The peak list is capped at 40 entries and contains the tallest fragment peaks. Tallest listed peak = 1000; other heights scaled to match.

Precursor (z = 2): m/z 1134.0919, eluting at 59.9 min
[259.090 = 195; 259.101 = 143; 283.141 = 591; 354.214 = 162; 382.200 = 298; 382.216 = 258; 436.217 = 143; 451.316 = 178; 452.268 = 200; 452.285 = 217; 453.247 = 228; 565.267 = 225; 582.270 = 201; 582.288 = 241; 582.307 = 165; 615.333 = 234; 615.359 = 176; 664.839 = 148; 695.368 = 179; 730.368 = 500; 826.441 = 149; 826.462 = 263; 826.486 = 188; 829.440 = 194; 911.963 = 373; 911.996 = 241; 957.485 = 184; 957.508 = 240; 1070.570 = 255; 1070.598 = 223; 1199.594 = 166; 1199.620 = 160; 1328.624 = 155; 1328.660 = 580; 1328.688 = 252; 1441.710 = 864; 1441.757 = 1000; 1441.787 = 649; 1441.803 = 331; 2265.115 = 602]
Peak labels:
m/z 826.46: y_8
m/z 452.29: b_1 +(+304.21)-F
m/z 615.33: b_2 +Y
m/z 730.37: b_3 +N(+0.98)
m/z 829.44: b_4 +V
m/z 957.51: b_5 +Q
m/z 1070.57: b_6 +I
m/z 1199.62: b_7 +E
m/z 1328.66: b_8 +E
m/z 1441.76: b_9 +L
m/z 283.14: int. PAN
m/z 453.25: int. PANVA
m/z 582.29: int. PANVAE
Possible peptides:
* (+304.21)-FYN(+0.98)VQIEELPANVAELL	high, 99%
Formula: C98[13C]7H163N22[15N]O32
Calculated mass: 2266.2040 Da
Mass error: -15.3 ppm
Intensity explained: 40%
Precursor neutral mass: 2266.169 Da
Residues whose order the peaks leave open: P10-L17

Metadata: The material is from Arachis hypogaea. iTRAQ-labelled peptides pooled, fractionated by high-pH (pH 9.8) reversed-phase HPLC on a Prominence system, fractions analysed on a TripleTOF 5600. Experimental condition: run type: fraction series; material: shell; extract: high-pH reversed-phase peptide fraction; itraq channels: mixed treatment conditions. Peptides were produced with trypsin as the protease. The data come from TripleTOF 5600.